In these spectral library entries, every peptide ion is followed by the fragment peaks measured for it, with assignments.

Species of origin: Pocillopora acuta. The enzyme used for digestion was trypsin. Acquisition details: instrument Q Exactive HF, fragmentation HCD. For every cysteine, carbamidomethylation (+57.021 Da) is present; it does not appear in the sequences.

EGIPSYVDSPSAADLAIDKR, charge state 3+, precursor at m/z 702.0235
#1 303.214 = 1.00 (y2)
#2 1156.631 = 0.83 (y11)
#3 187.071 = 0.61 (b2)
#4 903.460 = 0.50 (y17++ iso1)
#5 1358.690 = 0.48 (y13)
#6 348.155 = 0.46 (int PSY)
#7 578.819 = 0.45 (y11++)
#8 602.377 = 0.42
#9 715.446 = 0.41 (y6)
#10 902.957 = 0.40 (y17++)
#11 185.092 = 0.40 (int PS)
#12 830.474 = 0.39 (y7)
#13 901.510 = 0.38 (y8)
#14 1243.664 = 0.37 (y12)
#15 622.336 = 0.36 (y12++)
#16 854.430 = 0.33 (y16++)
#17 679.849 = 0.32 (y13++)
#18 330.145 = 0.31 (int PSY-H2O)
#19 562.250 = 0.31 (int PSYVD)
#20 602.642 = 0.27
#21 729.384 = 0.27 (y14++)
#22 810.913 = 0.26 (y15++)
#23 169.061 = 0.24 (b2-H2O)
#24 1059.577 = 0.24 (y10)
#25 531.326 = 0.23 (y4)
#26 157.097 = 0.23 (int PS-CO)
#27 419.231 = 0.22
#28 1090.469 = 0.21
#29 649.282 = 0.20 (int PSYVDS)
#30 175.119 = 0.19 (y1)
#31 254.150 = 0.18
#32 418.240 = 0.18 (y3)
#33 972.549 = 0.16 (y9)
#34 447.229 = 0.16
#35 167.081 = 0.16 (int PS-H2O)
#36 235.144 = 0.15 (int YV-CO)
#37 815.352 = 0.14
#38 631.271 = 0.14
#39 300.154 = 0.14 (b3)
#40 1457.765 = 0.14 (y14)
#41 251.103 = 0.14 (int SY)
#42 442.193 = 0.13 (int PSAAD)
#43 358.227 = 0.12 (y6++)
#44 223.107 = 0.11 (int SY-CO)
#45 603.361 = 0.10
#46 904.424 = 0.10
#47 1458.747 = 0.09
#48 272.161 = 0.09 (a3)
#49 465.200 = 0.08 (int SYVD)
#50 443.700 = 0.08
#51 792.439 = 0.08
#52 894.449 = 0.08 (y17-NH3++)
#53 448.225 = 0.08
#54 408.183 = 0.07
#55 529.223 = 0.07
#56 845.933 = 0.07
#57 301.685 = 0.07 (y5++)
#58 516.244 = 0.06
#59 833.368 = 0.06
#60 263.140 = 0.06 (int YV)
#61 812.431 = 0.06
#62 1051.524 = 0.05
#63 282.145 = 0.05 (b3-H2O)
#64 378.167 = 0.05 (int YVD)
Certainty: near certain, 99%

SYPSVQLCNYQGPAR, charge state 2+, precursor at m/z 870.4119
#1 129.102 = 1.00
#2 1078.510 = 0.99 (y9)
#3 1206.569 = 0.98 (y10)
#4 965.425 = 0.97 (y8)
#5 745.366 = 0.84 (y13++)
#6 136.076 = 0.61 (imm Y)
#7 223.108 = 0.51 (a2)
#8 1489.726 = 0.47 (y13)
#9 400.229 = 0.45 (y4)
#10 266.150 = 0.43 (int PSV-H2O)
#11 412.221 = 0.42 (int PSVQ)
#12 185.092 = 0.42 (int PS)
#13 805.395 = 0.42 (y7)
#14 175.119 = 0.40 (y1)
#15 120.081 = 0.37
#16 147.113 = 0.33
#17 1392.668 = 0.32 (y12)
#18 186.123 = 0.32
#19 214.118 = 0.29
#20 1305.640 = 0.28 (y11)
#21 1010.565 = 0.26
#22 691.347 = 0.25 (y6)
#23 167.081 = 0.24 (int PS-H2O)
#24 528.290 = 0.24 (y5)
#25 673.378 = 0.23
#26 1092.498 = 0.23
#27 1189.531 = 0.22
#28 267.108 = 0.21
#29 201.123 = 0.20
#30 304.127 = 0.20
#31 382.132 = 0.19
#32 284.161 = 0.19 (int PSV)
#33 1306.627 = 0.18
#34 228.133 = 0.18 (int VQ)
#35 837.441 = 0.18
#36 861.428 = 0.18
#37 672.377 = 0.18
#38 130.087 = 0.18
#39 157.097 = 0.17 (int PS-CO)
#40 244.166 = 0.17
#41 216.098 = 0.17
#42 859.442 = 0.16
#43 1022.470 = 0.16
#44 525.301 = 0.16 (int PSVQL)
#45 852.416 = 0.16
#46 133.043 = 0.16 (imm C(cam))
#47 736.343 = 0.16
#48 258.146 = 0.15
#49 860.435 = 0.15
#50 226.119 = 0.15 (int GPA)
#51 241.082 = 0.15
#52 1266.525 = 0.15
#53 251.068 = 0.15
#54 251.103 = 0.15 (b2)
#55 736.855 = 0.15 (y13-NH3++)
#56 1413.592 = 0.15
#57 1208.558 = 0.14
#58 825.419 = 0.14
#59 1243.672 = 0.14
#60 1242.649 = 0.14
#61 1142.621 = 0.14
#62 858.437 = 0.14
#63 155.082 = 0.14 (int GP)
#64 1011.555 = 0.14
Certainty: near certain, 99%

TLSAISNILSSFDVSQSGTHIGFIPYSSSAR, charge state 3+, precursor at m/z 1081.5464
#1 767.369 = 1.00 (y7)
#2 1084.542 = 0.61 (y10)
#3 1222.108 = 0.54 (y23++)
#4 1165.562 = 0.47 (y22++)
#5 355.198 = 0.43 (b4-H2O)
#6 1379.189 = 0.38 (y26++)
#7 1391.659 = 0.25
#8 1122.044 = 0.23 (y21++)
#9 1335.677 = 0.23 (y25++)
#10 373.209 = 0.23 (b4)
#11 1197.626 = 0.22 (y11)
#12 1048.512 = 0.20
#13 1279.636 = 0.20
#14 1794.875 = 0.20 (y17)
#15 947.474 = 0.20 (y18++)
#16 1334.691 = 0.20 (y12)
#17 227.176 = 0.19 (int IL)
#18 1380.632 = 0.19
#19 1721.807 = 0.19
#20 1579.775 = 0.19 (y15)
#21 880.456 = 0.18 (y8)
#22 284.161 = 0.17 (b3-H2O)
#23 1822.872 = 0.17
#24 1262.608 = 0.17
#25 1278.643 = 0.15 (y24++)
#26 897.947 = 0.15 (y17++)
#27 263.107 = 0.15
#28 1078.526 = 0.15 (y20++)
#29 800.429 = 0.15
#30 1436.207 = 0.14
#31 1823.831 = 0.14
#32 1492.744 = 0.14 (y14)
#33 315.167 = 0.14 (int ISN)
#34 1336.146 = 0.13
#35 1370.670 = 0.13 (y26-NH3++)
#36 1490.717 = 0.13 (b29-NH3++)
#37 1563.740 = 0.13
#38 1147.571 = 0.13
#39 1435.741 = 0.12 (y13)
#40 304.114 = 0.12
#41 670.344 = 0.11 (b7-NH3)
#42 1359.653 = 0.11
#43 1577.755 = 0.11
#44 1004.991 = 0.11 (y19++)
#45 1271.614 = 0.11
#46 1246.567 = 0.11
#47 1493.766 = 0.10
#48 1676.825 = 0.10
#49 1213.592 = 0.10 (y23-NH3++)
#50 1990.994 = 0.10 (y19-H2O)
#51 1991.963 = 0.10 (y19-NH3)
#52 586.319 = 0.09
#53 468.281 = 0.09 (b5-H2O)
#54 1151.574 = 0.09
#55 652.335 = 0.09
#56 302.172 = 0.09 (b3)
#57 937.476 = 0.09
#58 1506.730 = 0.09
#59 1514.741 = 0.09 (y29++)
#60 1027.505 = 0.09 (y9)
#61 881.445 = 0.09
#62 669.354 = 0.08 (b7-H2O)
#63 486.294 = 0.08 (b5)
#64 1113.527 = 0.08 (y21-NH3++)
Certainty: near certain, 99%

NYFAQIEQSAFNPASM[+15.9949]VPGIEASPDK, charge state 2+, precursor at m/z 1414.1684
#1 913.462 = 1.00 (y9)
#2 359.192 = 0.21 (y3)
#3 425.181 = 0.20 (b3)
#4 1350.691 = 0.18 (y14-CH4SO)
#5 646.304 = 0.17 (y6)
#6 446.225 = 0.14 (y4)
#7 737.362 = 0.14 (b6)
#8 1012.531 = 0.13 (y10)
#9 624.277 = 0.13 (b5)
#10 1528.734 = 0.12 (y15)
#11 278.113 = 0.10 (b2)
#12 496.218 = 0.10 (b4)
#13 517.264 = 0.09 (y5)
#14 759.375 = 0.09
#15 1834.870 = 0.09
#16 1246.599 = 0.08 (y12)
#17 347.171 = 0.08 (int FAQ)
#18 1675.802 = 0.08 (y16)
#19 263.106 = 0.08
#20 555.279 = 0.08 (int PGIEAS)
#21 895.452 = 0.07 (y9-H2O)
#22 2091.975 = 0.07 (y20 iso1)
#23 250.118 = 0.07 (a2)
#24 866.405 = 0.07 (b7)
#25 1833.888 = 0.07
#26 1464.732 = 0.06 (y15-CH4SO)
#27 502.232 = 0.06 (int PASM[+15.9949]V)
#28 720.337 = 0.06 (b6-NH3)
#29 1747.839 = 0.06 (y17 iso1)
#30 816.410 = 0.05 (y8)
#31 767.356 = 0.05
#32 1746.840 = 0.05 (y17)
#33 994.470 = 0.05 (b8)
#34 1182.602 = 0.05 (y12-CH4SO)
#35 1396.650 = 0.05
#36 1835.847 = 0.05
#37 2090.976 = 0.05 (y20)
#38 607.250 = 0.05 (b5-NH3)
#39 1081.494 = 0.04 (b9)
#40 1159.567 = 0.04 (y11)
#41 849.380 = 0.04 (b7-NH3)
#42 1769.875 = 0.04 (y18-CH4SO)
#43 1135.519 = 0.04 (b10-H2O iso1)
#44 1611.803 = 0.04 (y16-CH4SO)
#45 1299.608 = 0.04 (b11)
#46 1134.522 = 0.04 (b10-H2O)
#47 499.254 = 0.03 (y5-H2O)
#48 1152.531 = 0.03 (b10)
#49 2026.982 = 0.03 (y20-CH4SO)
#50 371.193 = 0.03 (int QIE)
#51 1317.633 = 0.03 (y13)
#52 616.275 = 0.03
#53 2205.065 = 0.03
#54 1682.835 = 0.03 (y17-CH4SO)
#55 513.247 = 0.03
#56 1064.476 = 0.03 (b9-NH3)
#57 397.209 = 0.03 (int PGIE)
#58 628.287 = 0.03
#59 977.444 = 0.03 (b8-NH3)
#60 479.191 = 0.03 (b4-NH3)
#61 537.268 = 0.03
#62 709.368 = 0.03 (a6)
#63 1095.569 = 0.03 (y11-CH4SO)
#64 200.103 = 0.03 (int AQ)
Certainty: near certain, 99%

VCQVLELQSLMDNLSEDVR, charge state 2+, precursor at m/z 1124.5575
#1 388.165 = 1.00 (b3)
#2 1278.600 = 0.96 (y11)
#3 274.187 = 0.78 (y2)
#4 1406.659 = 0.76 (y12)
#5 1519.745 = 0.76 (y13)
#6 1648.786 = 0.69 (y14)
#7 1078.481 = 0.65 (y9)
#8 1761.876 = 0.63 (y15)
#9 832.417 = 0.61 (y7)
#10 263.106 = 0.49
#11 1389.642 = 0.47 (y12-NH3)
#12 947.442 = 0.44 (y8)
#13 175.119 = 0.43 (y1)
#14 1191.568 = 0.42 (y10)
#15 487.233 = 0.42 (b4)
#16 260.106 = 0.36 (b2)
#17 605.290 = 0.32 (y5)
#18 729.361 = 0.31 (b6)
#19 289.096 = 0.30 (int CQ)
#20 501.250 = 0.25 (int CQVL)
#21 1104.536 = 0.24
#22 842.443 = 0.22 (b7)
#23 1203.616 = 0.21
#24 1005.490 = 0.21
#25 630.293 = 0.20
#26 1388.661 = 0.20
#27 228.135 = 0.20 (int QV)
#28 600.316 = 0.18 (b5)
#29 215.139 = 0.18 (int LE-CO)
#30 297.156 = 0.18
#31 1631.766 = 0.17 (y14-NH3)
#32 211.145 = 0.17
#33 183.149 = 0.17
#34 243.133 = 0.17 (int LE)
#35 459.241 = 0.16 (a4)
#36 401.214 = 0.16
#37 1860.958 = 0.15
#38 304.101 = 0.15
#39 1377.683 = 0.15
#40 518.258 = 0.15 (y4)
#41 1408.682 = 0.14
#42 389.216 = 0.14 (y3)
#43 1106.531 = 0.14
#44 743.378 = 0.14
#45 200.140 = 0.14 (int QV-CO)
#46 1630.773 = 0.13 (y14-H2O)
#47 226.119 = 0.13
#48 1292.618 = 0.13
#49 199.108 = 0.13
#50 1378.657 = 0.13
#51 1650.761 = 0.13
#52 777.373 = 0.13
#53 187.144 = 0.13
#54 250.144 = 0.13
#55 890.449 = 0.13
#56 1316.662 = 0.12
#57 1403.695 = 0.12
#58 302.137 = 0.12
#59 1107.521 = 0.12
#60 197.129 = 0.12
#61 718.368 = 0.12 (y6)
#62 1356.685 = 0.12
#63 227.103 = 0.11
#64 856.444 = 0.11
Certainty: very likely, 90%

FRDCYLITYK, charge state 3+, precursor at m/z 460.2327
#1 136.076 = 1.00 (imm Y)
#2 120.081 = 0.93 (imm F)
#3 129.102 = 0.68 (y1-H2O)
#4 147.113 = 0.27 (y1)
#5 518.268 = 0.27
#6 175.119 = 0.27
#7 110.072 = 0.24
#8 447.231 = 0.23
#9 159.113 = 0.19
#10 102.055 = 0.18
#11 524.309 = 0.16 (y4)
#12 143.118 = 0.15
#13 130.087 = 0.15 (y1-NH3)
#14 579.234 = 0.15 (b4)
#15 528.805 = 0.14
#16 742.296 = 0.14 (b5)
#17 722.893 = 0.13
#18 173.128 = 0.13
#19 473.290 = 0.13
#20 101.071 = 0.12
#21 411.224 = 0.12 (y3)
#22 357.654 = 0.12
#23 310.177 = 0.12 (y2)
#24 623.335 = 0.12
#25 583.320 = 0.10
#26 622.835 = 0.10
#27 714.294 = 0.10
#28 526.299 = 0.09
#29 528.309 = 0.08
#30 520.286 = 0.08
#31 429.247 = 0.08
#32 679.377 = 0.08
#33 472.787 = 0.08
#34 682.425 = 0.07
#35 201.123 = 0.07
#36 464.777 = 0.07
#37 565.321 = 0.07
#38 665.329 = 0.07
#39 360.196 = 0.07
#40 197.129 = 0.07
#41 200.139 = 0.07
#42 185.165 = 0.06
#43 585.348 = 0.06
#44 240.134 = 0.06
#45 563.334 = 0.06
#46 464.278 = 0.06
#47 548.776 = 0.06
#48 304.119 = 0.06
#49 199.180 = 0.06
#50 187.108 = 0.06
#51 569.344 = 0.06
#52 215.139 = 0.06
#53 251.068 = 0.05
#54 171.113 = 0.05
#55 159.077 = 0.05
#56 519.794 = 0.05
#57 597.404 = 0.05
#58 131.081 = 0.05
#59 237.122 = 0.05
#60 183.149 = 0.05
#61 637.395 = 0.05 (y5)
#62 226.118 = 0.05
#63 127.087 = 0.05
#64 855.386 = 0.05 (b6)
Certainty: near certain, 99%